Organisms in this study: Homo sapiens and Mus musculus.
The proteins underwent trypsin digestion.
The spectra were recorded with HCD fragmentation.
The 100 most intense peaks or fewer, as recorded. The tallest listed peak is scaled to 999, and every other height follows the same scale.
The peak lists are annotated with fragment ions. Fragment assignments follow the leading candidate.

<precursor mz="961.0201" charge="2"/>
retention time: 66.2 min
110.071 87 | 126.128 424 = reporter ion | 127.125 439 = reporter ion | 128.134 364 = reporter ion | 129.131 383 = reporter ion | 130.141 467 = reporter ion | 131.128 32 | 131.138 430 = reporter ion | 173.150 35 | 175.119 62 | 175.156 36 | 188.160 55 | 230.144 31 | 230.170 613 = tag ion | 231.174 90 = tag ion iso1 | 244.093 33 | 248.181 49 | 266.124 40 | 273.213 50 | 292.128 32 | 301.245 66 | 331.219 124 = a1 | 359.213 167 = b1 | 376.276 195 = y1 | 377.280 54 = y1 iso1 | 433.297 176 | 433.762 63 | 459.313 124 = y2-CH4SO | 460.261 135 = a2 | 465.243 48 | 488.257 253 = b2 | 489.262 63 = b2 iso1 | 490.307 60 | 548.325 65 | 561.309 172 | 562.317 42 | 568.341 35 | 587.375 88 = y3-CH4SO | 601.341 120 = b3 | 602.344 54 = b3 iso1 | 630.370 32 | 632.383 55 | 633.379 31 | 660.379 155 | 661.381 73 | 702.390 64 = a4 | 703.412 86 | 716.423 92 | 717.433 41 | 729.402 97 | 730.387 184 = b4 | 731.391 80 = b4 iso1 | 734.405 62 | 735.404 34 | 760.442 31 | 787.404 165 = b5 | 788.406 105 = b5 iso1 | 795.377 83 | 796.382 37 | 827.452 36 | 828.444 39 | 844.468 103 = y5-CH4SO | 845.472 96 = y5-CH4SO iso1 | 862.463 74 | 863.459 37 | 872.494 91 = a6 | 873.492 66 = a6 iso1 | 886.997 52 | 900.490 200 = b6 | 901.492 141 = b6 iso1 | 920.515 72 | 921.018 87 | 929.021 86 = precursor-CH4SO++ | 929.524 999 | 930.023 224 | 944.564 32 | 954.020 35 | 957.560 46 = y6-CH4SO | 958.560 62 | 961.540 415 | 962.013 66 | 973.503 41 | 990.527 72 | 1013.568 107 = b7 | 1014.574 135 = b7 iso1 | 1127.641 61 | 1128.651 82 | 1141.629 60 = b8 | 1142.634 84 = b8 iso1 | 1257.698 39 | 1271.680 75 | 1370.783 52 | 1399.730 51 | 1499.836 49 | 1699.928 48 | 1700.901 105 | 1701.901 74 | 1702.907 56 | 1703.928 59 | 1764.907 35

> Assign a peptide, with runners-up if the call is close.
[TMT6plex]-EELEGLIQEQM[Oxidation]K[TMT6plex]
Estimated confidence: high, 99%